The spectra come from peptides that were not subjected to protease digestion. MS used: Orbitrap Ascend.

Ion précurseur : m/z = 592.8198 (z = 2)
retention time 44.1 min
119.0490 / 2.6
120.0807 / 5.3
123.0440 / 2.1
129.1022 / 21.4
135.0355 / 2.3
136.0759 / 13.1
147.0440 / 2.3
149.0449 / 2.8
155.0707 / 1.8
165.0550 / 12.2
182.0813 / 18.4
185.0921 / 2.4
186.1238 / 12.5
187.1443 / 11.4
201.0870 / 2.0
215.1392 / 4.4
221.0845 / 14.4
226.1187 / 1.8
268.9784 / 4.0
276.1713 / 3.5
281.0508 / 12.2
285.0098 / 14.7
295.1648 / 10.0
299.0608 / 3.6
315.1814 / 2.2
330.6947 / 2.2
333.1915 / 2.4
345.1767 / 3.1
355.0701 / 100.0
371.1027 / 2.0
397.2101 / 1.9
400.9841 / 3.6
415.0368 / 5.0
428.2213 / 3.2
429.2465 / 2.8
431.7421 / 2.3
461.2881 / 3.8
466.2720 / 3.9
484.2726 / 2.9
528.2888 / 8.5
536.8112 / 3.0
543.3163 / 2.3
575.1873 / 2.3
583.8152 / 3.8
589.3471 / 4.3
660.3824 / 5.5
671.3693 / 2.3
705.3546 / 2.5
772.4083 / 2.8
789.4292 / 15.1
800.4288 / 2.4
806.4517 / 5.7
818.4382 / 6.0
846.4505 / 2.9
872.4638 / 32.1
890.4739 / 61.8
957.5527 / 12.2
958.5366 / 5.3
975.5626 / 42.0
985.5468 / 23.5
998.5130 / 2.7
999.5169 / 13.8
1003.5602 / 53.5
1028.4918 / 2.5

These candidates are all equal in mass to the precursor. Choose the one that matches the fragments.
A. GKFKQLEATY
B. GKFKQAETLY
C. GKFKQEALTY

GKFKQAETLY (B).

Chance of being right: 99%
Annotation: immonium F at 120.08, immonium Y at 136.08, y(1) at 182.08, b(2) at 186.12, TL-CO internal at 187.14, AE internal at 201.09, TL internal at 215.14, KF internal at 276.17, y(2) at 295.16, b(3)-H2O at 315.18, b(6)++ at 330.69, b(3) at 333.19, b(4) at 461.29, p-H2O++ at 583.82, b(5) at 589.35, b(6) at 660.38, b(7) at 789.43, b(8)-H2O at 872.46, b(8) at 890.47, a(9) at 975.56, b(9)-H2O at 985.55, y(8) at 999.52, b(9) at 1003.56